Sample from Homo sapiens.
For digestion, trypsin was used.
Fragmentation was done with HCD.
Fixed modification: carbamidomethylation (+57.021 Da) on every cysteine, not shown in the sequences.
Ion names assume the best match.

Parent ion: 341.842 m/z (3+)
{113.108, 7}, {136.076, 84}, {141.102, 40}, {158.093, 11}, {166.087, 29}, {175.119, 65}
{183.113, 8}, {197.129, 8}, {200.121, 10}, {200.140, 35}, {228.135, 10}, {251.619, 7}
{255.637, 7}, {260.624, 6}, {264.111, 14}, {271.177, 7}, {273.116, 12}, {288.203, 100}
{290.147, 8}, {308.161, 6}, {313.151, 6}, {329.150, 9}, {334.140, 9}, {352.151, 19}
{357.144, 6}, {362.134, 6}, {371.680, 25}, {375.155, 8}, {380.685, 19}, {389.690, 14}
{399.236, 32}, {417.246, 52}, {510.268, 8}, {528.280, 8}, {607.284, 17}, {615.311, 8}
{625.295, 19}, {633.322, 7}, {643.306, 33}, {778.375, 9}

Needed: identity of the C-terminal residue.
R (arginine).

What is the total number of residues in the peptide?
8 amino acid residues.

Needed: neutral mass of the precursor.
Evaluating 3 × (m/z − 1.00728) gives 1022.504 Da.

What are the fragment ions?
m/z 136.076: Y immonium
m/z 158.093: y1-NH3
m/z 175.119: y1
m/z 200.121: y3-H2O^2+
m/z 200.140: a2
m/z 228.135: b2
m/z 271.177: y2-NH3
m/z 288.203: y2
m/z 308.161: y5-H2O^2+
m/z 389.690: y6-H2O^2+
m/z 399.236: y3-H2O
m/z 417.246: y3
m/z 528.280: y4-H2O
m/z 615.311: y5-H2O
m/z 633.322: y5
m/z 778.375: y6-H2O

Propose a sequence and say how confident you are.
NIYSEELR (secure)

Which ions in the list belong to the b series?
b2.

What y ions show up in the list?
y1, y2, y3 and y5.

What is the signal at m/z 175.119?
Peak m/z 175.119 -> y1: the last residue (R), charge 1+.